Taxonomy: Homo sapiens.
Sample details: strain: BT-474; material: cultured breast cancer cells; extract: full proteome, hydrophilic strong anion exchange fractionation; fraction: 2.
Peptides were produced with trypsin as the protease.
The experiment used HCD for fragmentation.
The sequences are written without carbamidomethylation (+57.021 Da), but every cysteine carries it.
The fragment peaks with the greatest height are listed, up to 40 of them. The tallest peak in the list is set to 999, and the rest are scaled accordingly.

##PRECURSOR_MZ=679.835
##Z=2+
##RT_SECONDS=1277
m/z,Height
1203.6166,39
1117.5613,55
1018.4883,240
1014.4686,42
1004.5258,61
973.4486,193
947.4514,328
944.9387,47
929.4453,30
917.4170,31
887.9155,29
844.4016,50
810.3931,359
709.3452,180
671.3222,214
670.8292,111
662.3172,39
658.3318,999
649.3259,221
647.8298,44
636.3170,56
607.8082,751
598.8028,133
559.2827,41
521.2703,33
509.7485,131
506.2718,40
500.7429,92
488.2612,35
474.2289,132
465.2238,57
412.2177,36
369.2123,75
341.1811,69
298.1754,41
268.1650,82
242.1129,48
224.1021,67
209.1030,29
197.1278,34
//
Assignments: 197.13 [internal PV], 209.10 [internal AH], 224.10 [b2-H2O], 242.11 [b2], 268.17 [internal PVA], 341.18 [b3], 412.22 [b4], 465.22 [y9-H2O++], 474.23 [y9++], 500.74 [y10-H2O++], 506.27 [internal PVAHT], 509.75 [y10++], 521.27 [y5], 559.28 [y11++], 598.80 [y12-H2O++], 607.81 [y12++], 670.83 [p-H2O++], 671.32 [p-NH3++], 709.35 [y7], 810.39 [y8], 929.45 [y9-H2O], 947.45 [y9], 1018.49 [y10], 1117.56 [y11]
Leading candidate: [+43.0058]-TPVAHTTSATSSR (high)
PTMs: carbamylation on the N-terminus
Calculated mass: 1357.6586 Da
Precursor neutral mass: 1357.655 Da
Order not shown by the fragments: T7-S8, A9-R13